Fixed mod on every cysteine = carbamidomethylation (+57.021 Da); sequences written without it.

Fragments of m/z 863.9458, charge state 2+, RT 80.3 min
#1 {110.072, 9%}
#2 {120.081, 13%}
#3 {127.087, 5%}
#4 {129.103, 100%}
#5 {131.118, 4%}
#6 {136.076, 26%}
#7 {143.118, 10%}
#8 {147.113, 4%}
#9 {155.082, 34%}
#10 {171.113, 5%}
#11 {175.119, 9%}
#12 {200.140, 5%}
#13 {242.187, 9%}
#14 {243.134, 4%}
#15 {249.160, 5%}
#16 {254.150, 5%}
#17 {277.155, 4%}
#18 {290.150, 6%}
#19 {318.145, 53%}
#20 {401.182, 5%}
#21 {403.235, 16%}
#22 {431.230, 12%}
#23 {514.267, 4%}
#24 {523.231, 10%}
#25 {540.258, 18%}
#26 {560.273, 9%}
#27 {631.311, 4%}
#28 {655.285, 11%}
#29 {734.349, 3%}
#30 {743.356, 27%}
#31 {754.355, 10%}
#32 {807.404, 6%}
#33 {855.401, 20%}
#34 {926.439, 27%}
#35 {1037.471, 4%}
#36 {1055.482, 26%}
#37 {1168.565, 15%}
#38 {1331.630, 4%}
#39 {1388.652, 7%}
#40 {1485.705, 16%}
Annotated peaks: 175.119 = y(1) +R | 540.258 = y(3) +W(diox)F | 655.285 = y(4) +D | 754.355 = y(5) +V | 855.401 = y(6) +T | 926.439 = y(7) +A | 1055.482 = y(8) +E | 1168.565 = y(9) +L | 1331.630 = y(10) +Y | 1388.652 = y(11) +G | 1485.705 = y(12) +P | 743.356 = y(12)^2 | 807.404 = y(13)^2 +K | 242.187 = b(2) +LK | 523.231 = y(3)-17 | 1037.471 = y(8)-18 | 734.349 = y(12)-18^2 | 127.087 = internal-PG-28 | 155.082 = internal-PG | 243.134 = internal-LE | 249.160 = internal-YL-28 | 277.155 = internal-YL | 318.145 = internal-PGY | 431.230 = internal-PGYL | 560.273 = internal-PGYLE | 631.311 = internal-PGYLEA | 120.081 = Imm-F | 136.076 = Imm-Y
Suggested sequence: LKPGYLEATVDW(diox)FR
Reliability: fairly confident
Chemical formula: C81H119N19O23
Calculated mass: 1725.8726 Da
Precursor error: +2.6 ppm
Matched intensity: 69%
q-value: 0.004
From protein: Inorganic pyrophosphatase (PPA1, Q15181)
Organism: Homo sapiens

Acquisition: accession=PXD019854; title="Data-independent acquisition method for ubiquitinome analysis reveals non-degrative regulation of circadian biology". Material from Homo sapiens was analysed. The study develops a data-independent acquisition workflow for antibody-enriched diGly (ubiquitin remnant) peptides and applies it to TNF signaling and the circadian ubiquitinome in human cell lines. Recorded for this sample: strain: U2OS; material: cells; treatment: MG132 (proteasome inhibitor); dose: 10 µM; time: 4 h; medium: DMEM with 10% fetal bovine serum; extract: diGly (K-ε-GG) antibody enrichment; fraction: pool P1. The proteins were cleaved with trypsin. Which instrument and fragmentation? Q Exactive and HCD.